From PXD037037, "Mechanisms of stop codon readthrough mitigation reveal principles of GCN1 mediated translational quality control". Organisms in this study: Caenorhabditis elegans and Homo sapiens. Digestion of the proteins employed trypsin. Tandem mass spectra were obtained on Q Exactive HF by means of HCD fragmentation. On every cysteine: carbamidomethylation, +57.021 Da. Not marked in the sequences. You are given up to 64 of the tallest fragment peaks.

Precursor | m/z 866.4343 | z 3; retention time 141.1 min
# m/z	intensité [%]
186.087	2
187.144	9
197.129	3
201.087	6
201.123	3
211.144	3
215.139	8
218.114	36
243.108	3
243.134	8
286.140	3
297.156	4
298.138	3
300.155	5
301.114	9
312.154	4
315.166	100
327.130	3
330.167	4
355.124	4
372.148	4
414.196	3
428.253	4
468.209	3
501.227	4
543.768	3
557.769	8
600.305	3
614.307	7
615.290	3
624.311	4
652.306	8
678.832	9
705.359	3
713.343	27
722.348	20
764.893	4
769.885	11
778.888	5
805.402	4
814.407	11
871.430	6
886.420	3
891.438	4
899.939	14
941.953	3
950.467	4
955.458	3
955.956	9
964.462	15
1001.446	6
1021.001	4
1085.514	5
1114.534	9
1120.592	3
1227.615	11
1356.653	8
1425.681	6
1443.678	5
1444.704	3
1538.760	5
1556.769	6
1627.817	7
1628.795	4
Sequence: TIDGQHPHDIIESIANGEIEIPAQ, probability 99%
Modified residues: none
Calculated mass: 2596.2769 Da
Error: +1.6 ppm
Share of listed intensity explained: 92%
Bond coverage: 18 of 23
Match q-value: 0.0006
Source protein: Large ribosomal subunit protein uL11 (rpl-12, P61866)
Observed mass: 2596.281 Da
Specificity: one end was not made by the enzyme
Order not fixed by the main ion series: T1-I2, G4-H6, P7-H8, A23-Q24
Fragment ions: {"218.114": "y2", "315.166": "y3", "428.253": "y4", "215.139": "b2", "330.167": "b3", "652.306": "b6", "886.420": "b8", "1001.446": "b9", "501.227": "b9++", "1114.534": "b10", "557.769": "b10++", "1227.615": "b11", "614.307": "b11++", "1356.653": "b12", "678.832": "b12++", "1443.678": "b13", "722.348": "b13++", "1556.769": "b14", "778.888": "b14++", "1627.817": "b15", "814.407": "b15++", "871.430": "b16++", "899.939": "b17++", "964.462": "b18++", "1021.001": "b19++", "1085.514": "b20++", "201.087": "y2-NH3", "297.156": "y3-H2O", "298.138": "y3-NH3", "197.129": "b2-H2O", "312.154": "b3-H2O", "1425.681": "b13-H2O", "713.343": "b13-H2O++", "1538.760": "b14-H2O", "769.885": "b14-H2O++", "805.402": "b15-H2O++", "891.438": "b17-NH3++", "955.458": "b18-H2O++", "955.956": "b18-NH3++", "187.144": "a2", "624.311": "a6", "186.087": "int(GQ)", "201.123": "int(SI)", "211.144": "int(IP)", "243.108": "int(ANG)", "243.134": "int(IE)", "286.140": "int(IDG)", "300.155": "int(GEI)", "301.114": "int(DGQ)", "414.196": "int(IDGQ)", "705.359": "int(PHDIIE)"}